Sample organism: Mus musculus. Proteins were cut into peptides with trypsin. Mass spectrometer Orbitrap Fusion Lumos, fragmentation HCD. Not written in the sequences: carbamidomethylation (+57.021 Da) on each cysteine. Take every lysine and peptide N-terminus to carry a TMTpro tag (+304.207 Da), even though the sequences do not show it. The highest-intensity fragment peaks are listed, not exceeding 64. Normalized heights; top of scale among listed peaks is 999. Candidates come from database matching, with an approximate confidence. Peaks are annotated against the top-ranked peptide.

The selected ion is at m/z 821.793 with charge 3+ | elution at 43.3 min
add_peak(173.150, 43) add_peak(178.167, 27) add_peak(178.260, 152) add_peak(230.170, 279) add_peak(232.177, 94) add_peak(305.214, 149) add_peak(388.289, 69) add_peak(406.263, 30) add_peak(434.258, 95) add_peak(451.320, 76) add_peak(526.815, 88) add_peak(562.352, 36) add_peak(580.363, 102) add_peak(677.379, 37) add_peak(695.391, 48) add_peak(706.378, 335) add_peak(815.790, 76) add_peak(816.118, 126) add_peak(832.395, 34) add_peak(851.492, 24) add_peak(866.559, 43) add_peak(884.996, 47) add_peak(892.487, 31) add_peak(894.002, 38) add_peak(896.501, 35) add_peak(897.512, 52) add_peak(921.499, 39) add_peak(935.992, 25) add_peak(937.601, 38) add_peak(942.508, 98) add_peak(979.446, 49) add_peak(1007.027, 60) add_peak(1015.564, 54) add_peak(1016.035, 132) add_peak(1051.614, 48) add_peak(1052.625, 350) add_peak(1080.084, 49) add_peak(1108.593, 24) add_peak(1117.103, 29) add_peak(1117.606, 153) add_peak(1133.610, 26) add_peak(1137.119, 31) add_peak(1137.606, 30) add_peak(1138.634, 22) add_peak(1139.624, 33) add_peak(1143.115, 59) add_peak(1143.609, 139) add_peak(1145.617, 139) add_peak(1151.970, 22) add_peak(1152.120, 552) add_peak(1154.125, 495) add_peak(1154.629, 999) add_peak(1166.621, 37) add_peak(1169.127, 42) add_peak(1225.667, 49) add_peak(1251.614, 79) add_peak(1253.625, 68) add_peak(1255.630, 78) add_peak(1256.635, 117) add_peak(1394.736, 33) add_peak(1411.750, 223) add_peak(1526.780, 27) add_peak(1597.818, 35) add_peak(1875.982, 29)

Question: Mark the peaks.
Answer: {"y1 +K": 451.320, "y2 +E": 580.363, "y3 +D": 695.391, "y4 +R": 851.492, "y6 +LS": 1051.614, "y7 +S": 1138.634, "y8 +S": 1225.667, "y9 +W": 1411.750, "y9^2": 706.378, "y10 +D": 1526.780, "y11 +A": 1597.818, "y12^2 +K": 1015.564, "b1 +E": 434.258, "b2 +K": 866.559, "b3 +A": 937.601, "b4 +D": 1052.625, "b4^2": 526.815, "b10^2": 884.996, "b11^2 +D": 942.508, "b12^2 +E": 1007.027, "y2-H2O": 562.352, "y3-H2O": 677.379, "y5-NH3": 921.499, "a1": 406.263, "precursor-H2O^3": 815.790, "precursor-NH3^3": 816.118, "cleaved tag": 305.214}

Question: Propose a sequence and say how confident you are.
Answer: EKADWSSLSRDEK (0.99)

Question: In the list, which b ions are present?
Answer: b1, b2, b3, b4, b10, b11 and b12.

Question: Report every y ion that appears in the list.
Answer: y1, y2, y3, y4, y6, y7, y8, y9, y10, y11 and y12.

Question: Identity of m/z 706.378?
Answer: Assignment for m/z 706.378: y9^2, i.e. the last 9 residues (WSSLSRDEK), charge 2+.

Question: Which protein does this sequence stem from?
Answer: Cytochrome c oxidase subunit 4 isoform 1, mitochondrial (Cox4i1, P19783), residues 66 to 78.